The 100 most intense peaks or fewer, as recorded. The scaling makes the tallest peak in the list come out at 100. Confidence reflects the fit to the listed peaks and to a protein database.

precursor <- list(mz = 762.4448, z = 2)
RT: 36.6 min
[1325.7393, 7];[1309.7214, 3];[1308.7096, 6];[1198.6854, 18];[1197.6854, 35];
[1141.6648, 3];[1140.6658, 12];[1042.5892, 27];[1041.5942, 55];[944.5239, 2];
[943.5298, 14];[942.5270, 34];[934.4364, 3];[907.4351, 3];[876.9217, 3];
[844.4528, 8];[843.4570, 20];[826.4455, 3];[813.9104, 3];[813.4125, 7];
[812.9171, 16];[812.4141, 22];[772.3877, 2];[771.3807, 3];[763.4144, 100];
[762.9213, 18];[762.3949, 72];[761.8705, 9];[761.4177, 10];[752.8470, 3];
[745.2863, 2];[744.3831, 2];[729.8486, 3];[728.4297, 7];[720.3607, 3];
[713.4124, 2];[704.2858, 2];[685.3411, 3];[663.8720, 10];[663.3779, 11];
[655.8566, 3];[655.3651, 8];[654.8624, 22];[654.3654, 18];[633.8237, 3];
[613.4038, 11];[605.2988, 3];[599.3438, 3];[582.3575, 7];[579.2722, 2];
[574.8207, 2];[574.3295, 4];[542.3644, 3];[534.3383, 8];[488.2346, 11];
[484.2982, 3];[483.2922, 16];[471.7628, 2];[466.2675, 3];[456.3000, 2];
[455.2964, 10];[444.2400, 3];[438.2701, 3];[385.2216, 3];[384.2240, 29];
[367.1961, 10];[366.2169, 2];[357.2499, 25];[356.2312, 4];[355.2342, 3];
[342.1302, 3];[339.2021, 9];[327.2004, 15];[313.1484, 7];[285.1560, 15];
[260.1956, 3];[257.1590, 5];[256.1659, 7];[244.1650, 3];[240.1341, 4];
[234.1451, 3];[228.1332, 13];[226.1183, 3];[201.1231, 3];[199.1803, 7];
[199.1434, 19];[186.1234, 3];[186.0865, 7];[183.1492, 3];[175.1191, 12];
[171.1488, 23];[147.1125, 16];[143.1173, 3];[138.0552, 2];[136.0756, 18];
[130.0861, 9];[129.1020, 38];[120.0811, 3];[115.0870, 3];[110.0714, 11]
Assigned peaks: 129.10 (y1-H2O); 130.09 (y1-NH3); 147.11 (y1); 171.15 (a2); 186.09 (int. QG); 186.12 (int. GK); 199.14 (b2); 228.13 (int. VQ); 256.17 (int. GVV); 257.16 (int. AGK); 260.20 (y2); 285.16 (int. VQG); 327.20 (b3); 355.23 (int. GVVV); 356.23 (a4); 357.25 (y3); 366.22 (b4-H2O); 367.20 (b4-NH3); 384.22 (b4); 455.30 (a5); 456.30 (a5 iso1); 466.27 (b5-NH3); 471.76 (y9++); 483.29 (b5); 484.30 (b5 iso1); 542.36 (y5); 582.36 (b6); 599.34 (y12++); 613.40 (y6); 654.37 (y13-H2O++); 654.86 (y13-NH3++); 655.37 (y13-NH3++ iso1); 663.38 (y13++); 728.43 (y7); 843.46 (y8); 844.45 (y8 iso1); 942.53 (y9); 943.53 (y9 iso1); 1041.59 (y10); 1042.59 (y10 iso1); 1140.67 (y11); 1141.66 (y11 iso1); 1197.69 (y12); 1198.69 (y12 iso1); 1308.71 (y13-NH3); 1309.72 (y13-NH3 iso1); 1325.74 (y13)
Putative peptide: VVQGVVVDDAGKPLK
Probability correct: 99%
Modifications: none
Chemical formula: C68H118N18O21
Share of listed intensity explained: 58%
Neutral mass: 1522.875 Da
Order not fixed by the main ion series: G11-K12

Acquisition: Species of origin: Nasonia vitripennis. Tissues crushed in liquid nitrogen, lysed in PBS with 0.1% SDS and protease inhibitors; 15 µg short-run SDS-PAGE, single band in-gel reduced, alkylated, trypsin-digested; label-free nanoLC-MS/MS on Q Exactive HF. Protein cleavage by trypsin. The mass spectrometer used for acquisition was Q Exactive HF.